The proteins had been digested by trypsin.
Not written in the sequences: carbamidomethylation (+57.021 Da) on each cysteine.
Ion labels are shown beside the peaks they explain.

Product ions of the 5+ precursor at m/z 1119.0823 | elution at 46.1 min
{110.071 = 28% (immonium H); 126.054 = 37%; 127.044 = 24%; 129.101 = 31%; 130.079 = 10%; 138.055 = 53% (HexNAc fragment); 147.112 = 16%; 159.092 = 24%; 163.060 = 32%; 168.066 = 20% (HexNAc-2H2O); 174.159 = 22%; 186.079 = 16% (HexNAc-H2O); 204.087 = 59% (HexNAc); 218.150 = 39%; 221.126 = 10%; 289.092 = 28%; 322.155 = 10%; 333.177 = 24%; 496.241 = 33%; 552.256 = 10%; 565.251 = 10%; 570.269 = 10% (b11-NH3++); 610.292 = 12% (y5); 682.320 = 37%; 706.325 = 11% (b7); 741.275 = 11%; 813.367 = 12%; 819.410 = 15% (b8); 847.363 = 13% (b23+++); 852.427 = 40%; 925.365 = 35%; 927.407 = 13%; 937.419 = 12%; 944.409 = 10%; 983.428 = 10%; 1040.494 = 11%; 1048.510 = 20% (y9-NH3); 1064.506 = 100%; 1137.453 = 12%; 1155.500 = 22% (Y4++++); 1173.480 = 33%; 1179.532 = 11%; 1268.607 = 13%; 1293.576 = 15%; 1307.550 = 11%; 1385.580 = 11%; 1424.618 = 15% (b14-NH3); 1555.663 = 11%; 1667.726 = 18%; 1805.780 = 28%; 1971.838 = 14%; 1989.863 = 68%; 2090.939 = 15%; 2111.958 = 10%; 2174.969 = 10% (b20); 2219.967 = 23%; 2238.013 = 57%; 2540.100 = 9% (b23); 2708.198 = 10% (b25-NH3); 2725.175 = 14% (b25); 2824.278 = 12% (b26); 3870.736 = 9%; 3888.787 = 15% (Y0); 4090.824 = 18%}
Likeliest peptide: GPSQAQHISYSLDGGYTFQHYSDNAVLDIN(+1702.58)SSNFR
Certainty: 90%
Close rivals: -
Modifications: an N-glycan of composition HexNAc2Hex8 on N30; Monoisotopic mass: 5590.3589 Da; Backbone bonds with an ion: 7 of 34; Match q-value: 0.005